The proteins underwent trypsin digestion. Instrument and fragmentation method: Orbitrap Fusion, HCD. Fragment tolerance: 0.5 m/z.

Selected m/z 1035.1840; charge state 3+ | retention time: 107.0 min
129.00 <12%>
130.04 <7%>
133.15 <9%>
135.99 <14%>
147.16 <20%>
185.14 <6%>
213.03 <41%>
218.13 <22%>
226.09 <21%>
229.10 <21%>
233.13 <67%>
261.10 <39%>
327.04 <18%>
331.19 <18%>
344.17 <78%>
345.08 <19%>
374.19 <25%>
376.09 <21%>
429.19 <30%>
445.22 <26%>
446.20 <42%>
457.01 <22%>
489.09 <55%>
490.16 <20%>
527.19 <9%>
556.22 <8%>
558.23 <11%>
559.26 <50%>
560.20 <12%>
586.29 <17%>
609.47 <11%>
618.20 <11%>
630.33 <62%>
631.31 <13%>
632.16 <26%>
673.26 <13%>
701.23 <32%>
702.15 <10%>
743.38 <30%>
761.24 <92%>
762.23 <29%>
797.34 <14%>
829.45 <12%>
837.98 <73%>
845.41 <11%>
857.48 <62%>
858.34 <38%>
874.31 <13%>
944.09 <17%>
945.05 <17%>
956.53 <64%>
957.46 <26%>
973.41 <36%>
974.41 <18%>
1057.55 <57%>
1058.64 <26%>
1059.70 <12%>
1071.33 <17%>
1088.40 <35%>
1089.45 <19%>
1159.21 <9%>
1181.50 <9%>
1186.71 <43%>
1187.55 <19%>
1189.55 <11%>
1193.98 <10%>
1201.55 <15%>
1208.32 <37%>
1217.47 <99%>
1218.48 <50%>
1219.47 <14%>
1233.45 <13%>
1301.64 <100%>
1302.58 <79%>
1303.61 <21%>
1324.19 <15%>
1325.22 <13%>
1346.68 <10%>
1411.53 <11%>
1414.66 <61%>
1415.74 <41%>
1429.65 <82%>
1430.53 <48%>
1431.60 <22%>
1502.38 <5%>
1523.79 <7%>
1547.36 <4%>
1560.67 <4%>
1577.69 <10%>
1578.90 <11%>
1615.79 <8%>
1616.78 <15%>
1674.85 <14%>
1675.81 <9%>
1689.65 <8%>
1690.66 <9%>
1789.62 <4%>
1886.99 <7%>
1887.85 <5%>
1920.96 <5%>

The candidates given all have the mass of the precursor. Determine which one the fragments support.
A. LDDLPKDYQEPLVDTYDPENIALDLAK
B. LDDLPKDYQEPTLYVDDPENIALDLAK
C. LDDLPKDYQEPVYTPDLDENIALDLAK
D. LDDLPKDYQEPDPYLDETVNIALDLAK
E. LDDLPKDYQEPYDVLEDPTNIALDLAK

LDDLPKDYQEPDPYLDETVNIALDLAK (D). Series b and y, matched ions: 23 for A, 24 for B, 24 for C, 32 for D and 22 for E.

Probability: 0.99
Fragment assignments: y_12 = 1301.64; b_10 = 1217.47; b_12 = 1429.65; y_12 iso1 = 1302.58; b_3 = 344.17; y_15^2 = 837.98; y_9 = 956.53; y_6 = 630.33; y_8 = 857.48; y_13 = 1414.66; y_10 = 1057.55; y_5 = 559.26; b_10 iso1 = 1218.48; b_12 iso1 = 1430.53; y_11 = 1186.71; y_4 = 446.20; y_13 iso1 = 1415.74; y_8 iso1 = 858.34; b_9 = 1088.40; y_7 = 743.38; y_10 iso1 = 1058.64; y_9 iso1 = 957.46; y_2 = 218.13; b_2 = 229.10; y_1 = 147.16; y_11 iso1 = 1187.55; b_9 iso1 = 1089.45; y_3 = 331.19; y_17^2 = 944.09; y_23^2 = 1324.19; imm Y = 135.99; b_7 = 797.34; y_15 = 1674.85; y_6 iso1 = 631.31; y_1-18 = 129.00; y_5 iso1 = 560.20; b_12-18 = 1411.53; b_14^2 = 845.41; a_10 = 1189.55; b_10^2 = 609.47; y_14 = 1577.69; y_15 iso1 = 1675.81; b_20^2 = 1181.50; b_14 iso1 = 1690.66; b_14 = 1689.65; y_17 = 1886.99; y_17 iso1 = 1887.85; y_14-17 = 1560.67